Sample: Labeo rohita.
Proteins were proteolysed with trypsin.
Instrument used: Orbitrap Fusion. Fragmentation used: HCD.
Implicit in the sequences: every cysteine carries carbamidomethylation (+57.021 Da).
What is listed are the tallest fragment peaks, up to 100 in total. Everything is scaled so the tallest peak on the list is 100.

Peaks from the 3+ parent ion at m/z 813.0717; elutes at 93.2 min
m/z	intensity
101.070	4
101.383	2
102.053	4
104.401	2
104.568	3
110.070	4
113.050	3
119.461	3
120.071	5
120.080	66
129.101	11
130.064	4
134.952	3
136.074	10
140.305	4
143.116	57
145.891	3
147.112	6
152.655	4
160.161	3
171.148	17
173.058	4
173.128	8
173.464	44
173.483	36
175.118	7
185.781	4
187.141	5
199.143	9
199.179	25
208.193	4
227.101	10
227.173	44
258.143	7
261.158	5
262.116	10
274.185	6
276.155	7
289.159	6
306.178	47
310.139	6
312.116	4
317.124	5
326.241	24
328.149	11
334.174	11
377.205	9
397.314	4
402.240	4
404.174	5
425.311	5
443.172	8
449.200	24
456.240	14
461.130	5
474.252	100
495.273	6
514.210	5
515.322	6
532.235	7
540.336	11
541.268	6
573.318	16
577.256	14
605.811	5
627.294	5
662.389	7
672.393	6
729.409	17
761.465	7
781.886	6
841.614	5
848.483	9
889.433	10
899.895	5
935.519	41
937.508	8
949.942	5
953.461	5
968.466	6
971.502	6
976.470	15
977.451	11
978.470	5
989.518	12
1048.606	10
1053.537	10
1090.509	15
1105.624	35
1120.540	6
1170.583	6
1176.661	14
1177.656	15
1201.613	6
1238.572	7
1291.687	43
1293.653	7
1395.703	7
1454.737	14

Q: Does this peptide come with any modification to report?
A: No modification to report.

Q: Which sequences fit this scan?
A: LLVVDPETDAFFNSCGVVPTEK (confident, 99%)

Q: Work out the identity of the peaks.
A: y4 474.25, immonium F 120.08, b2 227.17, a2 199.18, b3 326.24, y7 729.41, y5 573.32, y10 1090.51, y9 976.47, y4-H2O 456.24, y1-H2O 129.10, b5 540.34, int. PET 328.15, y8 889.43, b10 1053.54, y3 377.21, int. DPET 443.17, y2 276.16, y2-H2O 258.14, y1 147.11, int. PET-H2O 310.14, y6 672.39, int. PETDA 514.21, b4 425.31, int. CGV 317.12, a4 397.31, immonium E 102.05

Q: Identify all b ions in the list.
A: b2, b3, b4, b5 and b10.

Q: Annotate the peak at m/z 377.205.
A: The signal at m/z 377.205 is annotated y3: the last 3 residues (TEK), charge 1+.

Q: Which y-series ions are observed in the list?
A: y1, y2, y3, y4, y5, y6, y7, y8, y9 and y10.